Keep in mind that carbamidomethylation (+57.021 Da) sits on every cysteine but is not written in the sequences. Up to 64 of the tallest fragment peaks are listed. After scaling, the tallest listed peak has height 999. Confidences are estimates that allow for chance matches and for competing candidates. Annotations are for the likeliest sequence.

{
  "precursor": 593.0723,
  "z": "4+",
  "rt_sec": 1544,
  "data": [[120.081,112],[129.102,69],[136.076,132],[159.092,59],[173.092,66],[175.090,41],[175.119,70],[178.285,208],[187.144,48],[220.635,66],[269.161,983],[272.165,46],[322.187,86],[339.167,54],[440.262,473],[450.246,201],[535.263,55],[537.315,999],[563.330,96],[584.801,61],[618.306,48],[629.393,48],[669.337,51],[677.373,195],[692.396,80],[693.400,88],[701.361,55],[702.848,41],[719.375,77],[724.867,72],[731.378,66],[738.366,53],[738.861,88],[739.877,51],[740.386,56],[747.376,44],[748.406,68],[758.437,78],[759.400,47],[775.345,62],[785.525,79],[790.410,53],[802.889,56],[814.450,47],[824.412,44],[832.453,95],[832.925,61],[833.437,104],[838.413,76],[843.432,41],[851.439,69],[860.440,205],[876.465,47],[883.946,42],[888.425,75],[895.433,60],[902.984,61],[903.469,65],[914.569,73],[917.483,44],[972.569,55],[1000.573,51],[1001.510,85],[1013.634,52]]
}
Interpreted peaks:
  175.119 y1
  440.262 y4
  220.635 y4^2
  537.315 y5
  269.161 y5^2
  775.345 b7
  888.425 b8
  1001.510 b9
  724.867 b13^2
  860.440 b16^2
  851.439 b16-H2O^2
  175.090 a2
  120.081 imm. F
Possible peptides:
#1 AMTKDNNLLGKFDLTGIPPAPR [very likely, 90%]
Precursor mass error: +1.2 ppm | Matched intensity: 48% | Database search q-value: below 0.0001

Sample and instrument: Sample species: Mus musculus. The study asks how the NMD endonuclease SMG6 acts in male germ cells and whether it links to the chromatoid body and the piRNA pathway. Testis lysates from adult mice were immunoprecipitated with anti-SMG6, anti-SMG7 or rabbit IgG control, and the bound proteins were identified by mass spectrometry. Experimental condition: material: chromatoid body from testis; genotype: Smg6 germ-cell conditional knockout (Ngn3-Cre); extract: DDX4 immunoprecipitation (chromatoid body isolation). The proteins were cleaved with trypsin. Acquisition: HCD on LTQ Orbitrap Elite.